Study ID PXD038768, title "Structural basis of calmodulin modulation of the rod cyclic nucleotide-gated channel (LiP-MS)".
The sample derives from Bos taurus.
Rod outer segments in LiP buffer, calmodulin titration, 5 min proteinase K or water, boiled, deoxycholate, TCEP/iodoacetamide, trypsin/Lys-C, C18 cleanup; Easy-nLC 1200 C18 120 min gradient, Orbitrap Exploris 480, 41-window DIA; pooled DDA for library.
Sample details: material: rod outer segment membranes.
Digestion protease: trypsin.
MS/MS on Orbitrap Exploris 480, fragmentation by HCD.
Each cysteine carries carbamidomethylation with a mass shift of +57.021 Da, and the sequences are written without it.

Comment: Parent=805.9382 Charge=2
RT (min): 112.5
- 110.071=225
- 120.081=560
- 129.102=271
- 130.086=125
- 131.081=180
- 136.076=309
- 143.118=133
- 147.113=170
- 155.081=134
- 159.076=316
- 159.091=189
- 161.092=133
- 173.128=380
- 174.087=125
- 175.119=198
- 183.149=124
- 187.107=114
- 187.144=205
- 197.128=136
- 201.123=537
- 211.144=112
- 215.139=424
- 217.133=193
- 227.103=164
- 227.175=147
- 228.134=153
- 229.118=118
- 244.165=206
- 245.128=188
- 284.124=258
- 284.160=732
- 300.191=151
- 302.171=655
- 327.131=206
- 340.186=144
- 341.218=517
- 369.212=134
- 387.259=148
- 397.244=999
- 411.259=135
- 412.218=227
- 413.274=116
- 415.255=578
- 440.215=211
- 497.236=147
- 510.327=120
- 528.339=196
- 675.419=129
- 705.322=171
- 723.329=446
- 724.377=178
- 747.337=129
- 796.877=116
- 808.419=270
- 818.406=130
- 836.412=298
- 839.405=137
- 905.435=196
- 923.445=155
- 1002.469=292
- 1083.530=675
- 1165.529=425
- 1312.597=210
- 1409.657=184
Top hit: TVTLIPGDGIGPEISAA
Estimated confidence: 0.70
Neutral mass: 1609.862 Da
Matched peaks:
  161.092 y2
  173.128 a2
  201.123 b2
  228.134 internal GIG
  284.124 internal GPE
  284.160 b3-H2O
  302.171 b3
  327.131 internal PGDG
  340.186 internal PEI
  387.259 a4
  397.244 b4-H2O
  415.255 b4
  440.215 internal PGDGI
  497.236 internal PGDGIG
  510.327 b5-H2O
  528.339 b5
  1083.530 y12